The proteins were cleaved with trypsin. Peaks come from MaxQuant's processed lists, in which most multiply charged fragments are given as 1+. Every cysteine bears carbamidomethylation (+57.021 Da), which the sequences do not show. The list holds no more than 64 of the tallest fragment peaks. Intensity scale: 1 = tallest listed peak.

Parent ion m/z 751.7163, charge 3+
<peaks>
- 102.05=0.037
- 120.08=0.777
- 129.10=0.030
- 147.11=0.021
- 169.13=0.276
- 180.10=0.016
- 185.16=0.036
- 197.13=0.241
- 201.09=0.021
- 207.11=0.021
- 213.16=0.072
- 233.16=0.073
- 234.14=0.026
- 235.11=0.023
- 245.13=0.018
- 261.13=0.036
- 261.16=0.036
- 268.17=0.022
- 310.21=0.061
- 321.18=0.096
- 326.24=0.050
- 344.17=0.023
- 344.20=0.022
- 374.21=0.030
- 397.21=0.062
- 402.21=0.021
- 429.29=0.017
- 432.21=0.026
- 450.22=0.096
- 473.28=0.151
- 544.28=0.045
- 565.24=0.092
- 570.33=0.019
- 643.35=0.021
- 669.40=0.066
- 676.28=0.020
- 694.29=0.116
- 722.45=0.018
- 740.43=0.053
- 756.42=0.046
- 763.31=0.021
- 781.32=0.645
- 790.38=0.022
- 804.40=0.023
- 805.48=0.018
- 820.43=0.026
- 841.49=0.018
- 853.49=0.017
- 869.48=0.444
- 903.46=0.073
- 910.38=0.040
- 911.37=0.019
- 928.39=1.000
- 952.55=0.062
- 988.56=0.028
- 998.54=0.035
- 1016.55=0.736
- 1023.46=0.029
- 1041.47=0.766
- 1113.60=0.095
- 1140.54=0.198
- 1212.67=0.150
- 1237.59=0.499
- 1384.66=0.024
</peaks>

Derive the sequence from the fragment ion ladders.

Given a precursor m/z of 751.7163 and a charge of 3+, the neutral mass equals 2252.127 Da.

Starting from water plus a proton (19.018), the y series reads from the C-terminus:
y1 147.11: +128.09 = K
y2 234.14: +87.03 = S
y3 321.18: +87.04 = S
y4 450.22: +129.04 = E
y5 565.24: +115.02 = D
y6 694.29: +129.05 = E
y7 781.32: +87.03 = S
y8 928.39: +147.07 = F
y9 1041.47: +113.08 = L/I
y10 1140.54: +99.07 = V
y11 1237.59: +97.05 = P
y12 1384.66: +147.07 = F
Difference between MH+ and the last y ion: 868.47 = an unassigned stretch

b fragments, read from the N-terminus, starting with one proton (1.007):
b2 213.16: +212.15 = possibly L/I + V
b3 326.24: +113.08 = L/I
b4 473.28: +147.04 = M(+15.99)
b5 570.33: +97.05 = P
b6 669.40: +99.07 = V
b7 740.43: +71.03 = A
b8 869.48: +129.05 = E
b9 1016.55: +147.07 = F
b10 1113.60: +97.05 = P
b11 1212.67: +99.07 = V

Result: [gap 212.15]LM[Oxidation]PVAEFPVLFSEDESSK, incomplete where a mass is shown. Mass does not tell L from I, so L stands for either.

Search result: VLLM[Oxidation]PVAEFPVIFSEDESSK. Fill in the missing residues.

212.15 = VL (calculated 212.152)
Calculated mass 2252.129 Da; observed 2252.127 Da.

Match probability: 0.99
What each peak is: 147.11 y1, 234.14 y2, 321.18 y3, 450.22 y4, 565.24 y5, 694.29 y6, 781.32 y7, 928.39 y8, 1041.47 y9, 1140.54 y10, 1237.59 y11, 1384.66 y12, 213.16 b2, 326.24 b3, 473.28 b4, 570.33 b5, 669.40 b6, 740.43 b7, 869.48 b8, 1016.55 b9, 1113.60 b10, 1212.67 b11, 129.10 y1-H2O, 432.21 y4-H2O, 676.28 y6-H2O, 763.31 y7-H2O, 910.38 y8-H2O, 1023.46 y9-H2O, 805.48 b8-CH4SO, 952.55 b9-CH4SO, 998.54 b9-H2O, 185.16 a2, 988.56 a9, 169.13 internal-PV-CO, 197.13 internal-PV, 201.09 internal-AE, 207.11 internal-FS-CO, 233.16 internal-IF-CO, 235.11 internal-FS, 245.13 internal-FP, 261.13 internal-LM[Oxidation], 261.16 internal-IF, 268.17 internal-PVA, 310.21 internal-PVI, 344.17 internal-M[Oxidation]PV, 344.20 internal-FPV, 374.21 internal-LLM[Oxidation], 397.21 internal-PVAE, 544.28 internal-PVAEF, 102.05 imm. E, 120.08 imm. F